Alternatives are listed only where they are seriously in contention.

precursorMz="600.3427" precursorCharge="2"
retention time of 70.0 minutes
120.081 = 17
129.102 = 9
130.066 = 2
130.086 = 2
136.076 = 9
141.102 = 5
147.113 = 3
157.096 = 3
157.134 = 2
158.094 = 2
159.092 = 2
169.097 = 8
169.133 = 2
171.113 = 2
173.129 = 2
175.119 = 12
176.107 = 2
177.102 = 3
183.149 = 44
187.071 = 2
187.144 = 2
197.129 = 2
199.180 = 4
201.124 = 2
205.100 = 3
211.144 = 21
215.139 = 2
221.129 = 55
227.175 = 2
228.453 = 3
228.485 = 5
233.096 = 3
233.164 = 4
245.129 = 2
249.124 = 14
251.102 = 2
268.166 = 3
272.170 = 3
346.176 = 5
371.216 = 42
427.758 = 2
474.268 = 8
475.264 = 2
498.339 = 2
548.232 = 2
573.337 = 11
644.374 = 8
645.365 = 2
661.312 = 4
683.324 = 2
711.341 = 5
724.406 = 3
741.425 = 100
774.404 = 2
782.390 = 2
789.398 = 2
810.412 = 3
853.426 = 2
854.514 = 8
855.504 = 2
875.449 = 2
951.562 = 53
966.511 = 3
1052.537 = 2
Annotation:
m/z 120.08: immonium F
m/z 129.10: int(VG-CO)
m/z 141.10: int(PA-CO)
m/z 157.10: int(VG)
m/z 158.09: y1-NH3
m/z 169.10: int(PA)
m/z 171.11: int(AV)
m/z 175.12: y1
m/z 183.15: int(PL-CO)
m/z 211.14: int(PL)
m/z 221.13: a2
m/z 245.13: int(FP)
m/z 249.12: b2
m/z 268.17: int(PAV)
m/z 346.18: b3
m/z 371.22: y7++
m/z 427.76: y8++
m/z 474.27: y4
m/z 573.34: y5
m/z 644.37: y6
m/z 724.41: y7-NH3
m/z 741.43: y7
m/z 854.51: y8
m/z 951.56: y9
Call: TFPLPAVGLER
Estimated probability: 99%
PTMs: none | Explained intensity: 81% | Cleavages seen: 7 of 10 | Organism: Homo sapiens | Order not shown by the fragments: T1-F2, G8-E10

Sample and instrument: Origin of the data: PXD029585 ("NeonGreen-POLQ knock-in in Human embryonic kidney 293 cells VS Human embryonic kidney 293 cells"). Derived from Homo sapiens. Experimental condition: strain: HEK-293T; material: nuclear extract; extract: mNeonGreen-Trap immunoprecipitation. The proteins had been digested by trypsin. Data were collected with HCD fragmentation on Orbitrap Exploris 480.